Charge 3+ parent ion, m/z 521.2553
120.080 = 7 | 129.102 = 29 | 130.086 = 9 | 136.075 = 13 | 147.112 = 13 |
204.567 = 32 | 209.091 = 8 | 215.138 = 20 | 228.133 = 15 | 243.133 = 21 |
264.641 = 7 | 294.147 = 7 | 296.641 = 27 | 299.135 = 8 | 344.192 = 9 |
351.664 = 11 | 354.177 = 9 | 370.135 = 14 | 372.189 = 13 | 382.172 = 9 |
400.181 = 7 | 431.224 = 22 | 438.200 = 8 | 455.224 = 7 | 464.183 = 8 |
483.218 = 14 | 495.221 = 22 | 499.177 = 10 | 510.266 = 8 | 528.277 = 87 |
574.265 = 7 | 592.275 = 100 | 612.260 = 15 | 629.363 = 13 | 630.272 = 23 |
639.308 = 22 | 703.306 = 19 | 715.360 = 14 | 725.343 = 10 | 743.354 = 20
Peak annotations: 147.112 [y1], 294.147 [y2], 438.200 [y4], 495.221 [y5], 592.275 [y6], 296.641 [y6(2+)], 243.133 [b2], 630.272 [b7], 743.354 [b8], 129.102 [y1-18], 130.086 [y1-17], 431.224 [y5-64], 528.277 [y6-64], 574.265 [y6-18], 264.641 [y6-64(2+)], 703.306 [y7-17], 351.664 [y7-18(2+)], 612.260 [b7-18], 725.343 [b8-18], 215.138 [a2], 715.360 [a8], 228.133 [internal VQ], 299.135 [internal PGGS]
Match: LEESGGGLVQPGGSM[Oxidation]K
Match probability: 75%
Other possibilities: IEESGGGLVQPGGSM[Oxidation]K [25%]
Mass alone cannot separate the I and L versions.
Observed mass: 1560.744 Da

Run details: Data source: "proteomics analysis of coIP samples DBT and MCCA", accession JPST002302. This sample is of Mus musculus origin. Sample conditions: genotype: wild type; treatment: IgG control pull-down. For digestion, trypsin was used. The fragmentation method was HCD, and the measurements were made on Q Exactive.